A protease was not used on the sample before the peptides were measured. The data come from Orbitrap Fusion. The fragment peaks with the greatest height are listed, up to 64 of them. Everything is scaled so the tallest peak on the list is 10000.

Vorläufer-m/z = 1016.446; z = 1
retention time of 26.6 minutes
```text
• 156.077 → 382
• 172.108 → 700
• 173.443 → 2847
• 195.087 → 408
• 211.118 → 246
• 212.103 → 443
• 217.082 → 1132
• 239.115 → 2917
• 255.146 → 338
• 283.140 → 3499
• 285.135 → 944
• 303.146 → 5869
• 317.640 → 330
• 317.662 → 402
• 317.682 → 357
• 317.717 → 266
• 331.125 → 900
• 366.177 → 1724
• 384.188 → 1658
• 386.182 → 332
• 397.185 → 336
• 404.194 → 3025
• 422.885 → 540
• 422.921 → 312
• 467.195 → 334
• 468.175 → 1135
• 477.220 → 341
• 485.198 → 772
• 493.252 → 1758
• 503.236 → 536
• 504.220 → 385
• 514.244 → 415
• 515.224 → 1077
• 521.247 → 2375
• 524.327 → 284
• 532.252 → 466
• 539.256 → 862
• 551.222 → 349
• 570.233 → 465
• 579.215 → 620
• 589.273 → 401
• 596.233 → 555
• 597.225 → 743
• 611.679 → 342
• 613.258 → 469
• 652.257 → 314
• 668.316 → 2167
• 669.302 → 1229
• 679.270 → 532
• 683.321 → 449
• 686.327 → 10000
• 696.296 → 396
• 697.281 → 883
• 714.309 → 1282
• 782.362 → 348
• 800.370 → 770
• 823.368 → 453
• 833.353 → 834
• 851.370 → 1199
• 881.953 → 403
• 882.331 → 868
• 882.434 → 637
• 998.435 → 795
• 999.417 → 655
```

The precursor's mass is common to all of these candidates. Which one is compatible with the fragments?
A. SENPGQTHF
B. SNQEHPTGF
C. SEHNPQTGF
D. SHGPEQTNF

A

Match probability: 99%
Marked peaks:
m/z 303.146: y2
m/z 404.194: y3
m/z 532.252: y4
m/z 589.273: y5
m/z 686.327: y6
m/z 800.370: y7
m/z 217.082: b2
m/z 331.125: b3
m/z 485.198: b5
m/z 613.258: b6
m/z 714.309: b7
m/z 851.370: b8
m/z 285.135: y2-H2O
m/z 386.182: y3-H2O
m/z 514.244: y4-H2O
m/z 515.224: y4-NH3
m/z 668.316: y6-H2O
m/z 669.302: y6-NH3
m/z 782.362: y7-H2O
m/z 468.175: b5-NH3
m/z 596.233: b6-NH3
m/z 696.296: b7-H2O
m/z 697.281: b7-NH3
m/z 833.353: b8-H2O
m/z 823.368: a8
m/z 998.435: precursor-H2O
m/z 999.417: precursor-NH3
m/z 211.118: internal-TH-CO
m/z 212.103: internal-NP
m/z 239.115: internal-TH
m/z 283.140: internal-PGQ
m/z 384.188: internal-PGQT
m/z 397.185: internal-NPGQ
m/z 521.247: internal-PGQTH